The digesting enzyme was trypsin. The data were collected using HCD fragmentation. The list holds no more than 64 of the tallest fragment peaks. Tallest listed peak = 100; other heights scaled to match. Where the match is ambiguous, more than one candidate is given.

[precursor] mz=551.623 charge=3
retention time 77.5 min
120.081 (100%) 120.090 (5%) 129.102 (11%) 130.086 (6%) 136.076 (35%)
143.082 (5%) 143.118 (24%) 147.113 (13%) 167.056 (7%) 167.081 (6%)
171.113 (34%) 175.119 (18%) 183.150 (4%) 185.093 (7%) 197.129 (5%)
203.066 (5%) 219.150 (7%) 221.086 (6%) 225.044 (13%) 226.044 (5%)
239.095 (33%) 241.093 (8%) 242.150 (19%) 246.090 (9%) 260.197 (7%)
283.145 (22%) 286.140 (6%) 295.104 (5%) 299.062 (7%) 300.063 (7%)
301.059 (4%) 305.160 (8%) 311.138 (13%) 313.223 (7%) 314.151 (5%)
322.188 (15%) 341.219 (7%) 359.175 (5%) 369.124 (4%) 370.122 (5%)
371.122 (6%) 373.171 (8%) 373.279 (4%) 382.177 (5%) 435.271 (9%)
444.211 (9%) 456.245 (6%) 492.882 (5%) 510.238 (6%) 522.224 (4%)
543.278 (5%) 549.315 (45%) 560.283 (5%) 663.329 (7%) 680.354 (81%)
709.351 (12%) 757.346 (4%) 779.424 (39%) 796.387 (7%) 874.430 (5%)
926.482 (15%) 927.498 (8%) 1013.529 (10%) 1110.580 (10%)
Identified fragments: 175.119 (y1 +R) | 322.188 (y2 +F) | 435.271 (y3 +L) | 549.315 (y4 +N) | 680.354 (y5 +M) | 779.424 (y6 +V) | 1013.529 (y8 +SF) | 1110.580 (y9 +P) | 171.113 (b2 +VA) | 242.150 (b3 +A) | 341.219 (b4 +V) | 456.245 (b5 +D) | 543.278 (b6 +S) | 874.430 (b9 +PSF) | 305.160 (y2-NH3) | 663.329 (y5-NH3) | 709.351 (b8-H2O) | 143.118 (a2) | 313.223 (a4) | 143.082 (int(AA)) | 167.081 (int(SP-H2O)) | 185.093 (int(SP)) | 203.066 (int(DS)) | 246.090 (int(MN)) | 286.140 (int(AVD)) | 359.175 (int(MNL)) | 373.171 (int(AVDS)) | 120.081 (Imm-F)
Shortlist:
* VAAVDSPSFVMNLFR 99%
Formula: C75H117N19O21S; Calculated monoisotopic mass: 1651.8392 Da; Cleavages seen: 12 of 14; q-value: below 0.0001; Order not shown by the fragments: V1-A2, S8-F9